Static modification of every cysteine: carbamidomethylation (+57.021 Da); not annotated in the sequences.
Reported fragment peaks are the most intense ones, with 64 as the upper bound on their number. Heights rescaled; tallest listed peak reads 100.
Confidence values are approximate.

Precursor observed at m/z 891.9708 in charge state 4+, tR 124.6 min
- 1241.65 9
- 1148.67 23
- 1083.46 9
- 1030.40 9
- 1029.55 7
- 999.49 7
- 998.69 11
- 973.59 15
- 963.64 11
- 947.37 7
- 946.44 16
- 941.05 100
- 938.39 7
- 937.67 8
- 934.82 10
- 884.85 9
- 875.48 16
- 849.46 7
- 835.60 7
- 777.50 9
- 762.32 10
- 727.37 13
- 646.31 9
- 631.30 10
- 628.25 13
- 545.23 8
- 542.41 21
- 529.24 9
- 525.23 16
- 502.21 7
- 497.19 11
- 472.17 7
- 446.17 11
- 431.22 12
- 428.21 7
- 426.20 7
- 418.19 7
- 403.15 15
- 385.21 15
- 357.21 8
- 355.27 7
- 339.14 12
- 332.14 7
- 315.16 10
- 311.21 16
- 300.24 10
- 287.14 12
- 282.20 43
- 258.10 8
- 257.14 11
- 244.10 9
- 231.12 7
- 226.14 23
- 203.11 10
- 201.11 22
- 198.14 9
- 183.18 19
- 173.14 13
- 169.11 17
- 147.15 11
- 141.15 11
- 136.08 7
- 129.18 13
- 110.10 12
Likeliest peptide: VTVMASGVPAGLGEPVFDRLDADIAHALMSINAVK
Confidence: 0.99
Mods: none
Chemical formula: C157H258N42O48S2
Calculated monoisotopic mass: 3563.8480 Da
Precursor mass error: +1.7 ppm
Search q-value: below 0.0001
Labelled peaks:
ion	m/z
H immonium	110.10
y1	147.15
a2	173.14
b2-H2O	183.18
b2	201.11
b3-H2O	282.20
b3	300.24
y4 or b4	431.22
b5	502.21
y10++ or b12++	542.41
b7-H2O	628.25
y6	631.30
b7	646.31
b8-H2O or y14++	727.37
y7	762.32
y8	875.48
y25+++	884.85
y27+++	941.05
y9	946.44
y9 isotope	947.37
y21++	1148.67

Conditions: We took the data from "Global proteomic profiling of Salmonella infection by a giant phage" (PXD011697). In terms of species, the sample is from Salmonella phage SPN3US. Conditions of this sample: material: cells; medium: M9CA medium with glucose. Protease: trypsin. Spectrometer: Orbitrap Fusion Lumos. Fragment m/z values are accurate only to about 0.5.